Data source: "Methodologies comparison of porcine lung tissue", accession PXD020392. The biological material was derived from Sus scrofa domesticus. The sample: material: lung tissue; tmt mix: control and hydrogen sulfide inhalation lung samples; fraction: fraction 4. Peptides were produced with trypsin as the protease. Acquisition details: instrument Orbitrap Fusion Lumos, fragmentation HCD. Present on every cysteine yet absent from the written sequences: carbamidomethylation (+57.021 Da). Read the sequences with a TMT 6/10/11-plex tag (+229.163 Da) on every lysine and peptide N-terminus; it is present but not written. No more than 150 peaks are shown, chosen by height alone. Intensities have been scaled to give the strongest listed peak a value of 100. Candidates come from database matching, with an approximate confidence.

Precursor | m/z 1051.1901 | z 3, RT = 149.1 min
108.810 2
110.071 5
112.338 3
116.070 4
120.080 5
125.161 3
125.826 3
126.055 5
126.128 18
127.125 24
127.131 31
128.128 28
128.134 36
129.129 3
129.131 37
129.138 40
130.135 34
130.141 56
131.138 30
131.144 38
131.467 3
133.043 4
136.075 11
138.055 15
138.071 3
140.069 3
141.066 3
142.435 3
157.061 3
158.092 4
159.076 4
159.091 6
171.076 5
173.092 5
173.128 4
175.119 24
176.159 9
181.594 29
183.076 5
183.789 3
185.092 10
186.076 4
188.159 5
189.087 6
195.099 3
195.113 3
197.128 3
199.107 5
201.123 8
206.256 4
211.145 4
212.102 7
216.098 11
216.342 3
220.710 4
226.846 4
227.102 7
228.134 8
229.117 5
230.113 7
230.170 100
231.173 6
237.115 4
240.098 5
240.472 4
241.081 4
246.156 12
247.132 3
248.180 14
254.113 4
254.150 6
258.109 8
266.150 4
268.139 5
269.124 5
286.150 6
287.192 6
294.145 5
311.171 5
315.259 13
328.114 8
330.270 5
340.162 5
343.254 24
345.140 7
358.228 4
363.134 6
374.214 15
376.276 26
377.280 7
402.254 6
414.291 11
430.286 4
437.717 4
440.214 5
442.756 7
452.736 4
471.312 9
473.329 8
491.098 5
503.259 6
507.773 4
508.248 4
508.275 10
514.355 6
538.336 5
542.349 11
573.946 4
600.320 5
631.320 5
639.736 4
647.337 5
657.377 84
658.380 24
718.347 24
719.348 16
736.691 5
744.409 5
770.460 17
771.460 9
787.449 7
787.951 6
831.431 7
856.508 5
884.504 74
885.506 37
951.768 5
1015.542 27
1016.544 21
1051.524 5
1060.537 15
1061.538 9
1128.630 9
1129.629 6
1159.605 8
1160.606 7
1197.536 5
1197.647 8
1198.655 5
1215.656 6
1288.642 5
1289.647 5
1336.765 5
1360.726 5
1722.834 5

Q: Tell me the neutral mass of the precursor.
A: By the relation M = (m/z − 1.00728) × 3, M is 3150.548 Da.

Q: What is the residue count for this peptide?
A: Residues: 27.

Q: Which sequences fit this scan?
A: IAGADINMLSACTTSQEVTQISQEAQR
Reliability: 0.99

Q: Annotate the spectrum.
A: 175.119 (y(1)) | 374.214 (y(3)) | 503.259 (y(4)) | 631.320 (y(5)) | 718.347 (y(6)) | 831.431 (y(7)) | 1060.537 (y(9)) | 1159.605 (y(10)) | 1288.642 (y(11)) | 343.254 (b(1)) | 414.291 (b(2)) | 471.312 (b(3)) | 542.349 (b(4)) | 657.377 (b(5)) | 770.460 (b(6)) | 884.504 (b(7)) | 1015.542 (b(8)) | 1128.630 (b(9)) | 1215.656 (b(10)) | 158.092 (y(1)-NH3) | 286.150 (y(2)-NH3) | 1197.647 (b(10)-H2O) | 315.259 (a(1)) | 514.355 (a(4)) | 856.508 (a(7)) | 141.066 (SA-H2O internal) | 159.076 (SA internal) | 171.076 (TS-H2O internal) | 173.128 (LS-CO internal) | 189.087 (TS internal) | 201.123 (LS internal) | 212.102 (TQ-H2O internal) | 216.098 (SQ internal) | 228.134 (IN internal) | 229.117 (DI internal) | 230.113 (TQ internal) | 240.098 (QE-H2O internal) | 258.109 (QE internal) | 345.140 (SQE internal) | 363.134 (CTT internal) | 133.043 (imm(C(cam))) | 230.170 (whole tag) | 126.128 (reporter ion) | 127.125 (reporter ion) | 127.131 (reporter ion) | 128.128 (reporter ion) | 128.134 (reporter ion) | 129.129 (reporter ion) | 129.131 (reporter ion) | 129.138 (reporter ion) | 130.135 (reporter ion) | 130.141 (reporter ion) | 131.138 (reporter ion) | 131.144 (reporter ion) | 231.173 (whole tag 13C) | 658.380 (b(5) 13C) | 719.348 (y(6) 13C) | 771.460 (b(6) 13C) | 885.506 (b(7) 13C) | 1016.544 (b(8) 13C) | 1061.538 (y(9) 13C) | 1129.629 (b(9) 13C) | 1160.606 (y(10) 13C) | 1198.655 (b(10)-H2O 13C) | 1289.647 (y(11) 13C)

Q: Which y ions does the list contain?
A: y1, y3, y4, y5, y6, y7, y9, y10 and y11.